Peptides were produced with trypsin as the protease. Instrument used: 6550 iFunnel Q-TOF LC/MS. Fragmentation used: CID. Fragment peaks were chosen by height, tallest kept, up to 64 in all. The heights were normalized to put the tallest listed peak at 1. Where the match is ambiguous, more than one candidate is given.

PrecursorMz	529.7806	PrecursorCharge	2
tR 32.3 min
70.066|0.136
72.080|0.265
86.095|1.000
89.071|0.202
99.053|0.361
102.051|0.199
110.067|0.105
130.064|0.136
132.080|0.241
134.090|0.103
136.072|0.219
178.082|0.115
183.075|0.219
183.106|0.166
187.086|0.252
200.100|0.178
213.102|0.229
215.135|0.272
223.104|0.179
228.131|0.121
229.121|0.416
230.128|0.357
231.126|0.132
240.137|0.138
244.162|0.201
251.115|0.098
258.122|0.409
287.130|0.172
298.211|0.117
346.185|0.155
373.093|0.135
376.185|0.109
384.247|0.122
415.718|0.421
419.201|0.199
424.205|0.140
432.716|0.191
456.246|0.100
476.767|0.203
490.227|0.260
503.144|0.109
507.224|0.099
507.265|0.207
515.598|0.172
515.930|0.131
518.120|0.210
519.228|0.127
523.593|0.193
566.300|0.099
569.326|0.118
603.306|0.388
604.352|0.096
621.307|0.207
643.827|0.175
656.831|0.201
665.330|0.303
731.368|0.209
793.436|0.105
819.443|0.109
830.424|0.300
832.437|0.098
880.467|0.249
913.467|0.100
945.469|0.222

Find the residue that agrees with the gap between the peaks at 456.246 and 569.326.
Observed 113.080, residue mass 113.084, matched to leucine or isoleucine (L/I).

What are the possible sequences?
IDVQLNNDK (99%)

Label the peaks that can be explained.
72.080	imm. V
86.095	imm. L/I
229.121	b_2
376.185	y_3
415.718	y_7++
456.246	b_4
490.227	y_4
569.326	b_5
603.306	y_5
731.368	y_6
830.424	y_7
945.469	y_8

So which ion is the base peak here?
The peak at m/z 86.095 is the ion imm. L/I, which here means the immonium ion of leucine or isoleucine.